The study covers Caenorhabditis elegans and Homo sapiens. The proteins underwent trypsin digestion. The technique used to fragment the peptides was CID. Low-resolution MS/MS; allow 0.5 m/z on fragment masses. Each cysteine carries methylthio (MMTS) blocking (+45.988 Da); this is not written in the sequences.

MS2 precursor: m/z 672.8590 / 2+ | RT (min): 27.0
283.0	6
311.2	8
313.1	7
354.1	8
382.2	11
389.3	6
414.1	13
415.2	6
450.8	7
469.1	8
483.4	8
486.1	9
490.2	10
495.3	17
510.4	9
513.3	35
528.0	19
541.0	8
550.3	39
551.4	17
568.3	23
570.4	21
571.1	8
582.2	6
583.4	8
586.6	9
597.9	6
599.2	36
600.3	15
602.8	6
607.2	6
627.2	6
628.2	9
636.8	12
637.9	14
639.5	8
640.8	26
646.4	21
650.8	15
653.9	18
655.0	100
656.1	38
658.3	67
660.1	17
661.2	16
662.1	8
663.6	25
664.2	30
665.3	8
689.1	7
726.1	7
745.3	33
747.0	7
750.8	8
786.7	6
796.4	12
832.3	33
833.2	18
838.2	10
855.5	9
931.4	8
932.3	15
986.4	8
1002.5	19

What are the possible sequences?
1. ATAVAVSSPATNQK (0.99)

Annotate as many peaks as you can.
389.3 y_3
414.1 b_5
490.2 y_4
495.3 b_6-H2O
513.3 b_6
582.2 b_7-H2O
658.3 y_6
745.3 y_7
832.3 y_8
833.2 y_8 13C
855.5 b_10
931.4 y_9
1002.5 y_10

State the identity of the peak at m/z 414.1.
The peak at m/z 414.1 is assigned to b_5, which represents the first 5 residues (ATAVA), charge 1+.

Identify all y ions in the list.
y3, y4, y6, y7, y8, y9 and y10.

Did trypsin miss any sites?
None present.

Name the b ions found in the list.
b5, b6 and b10.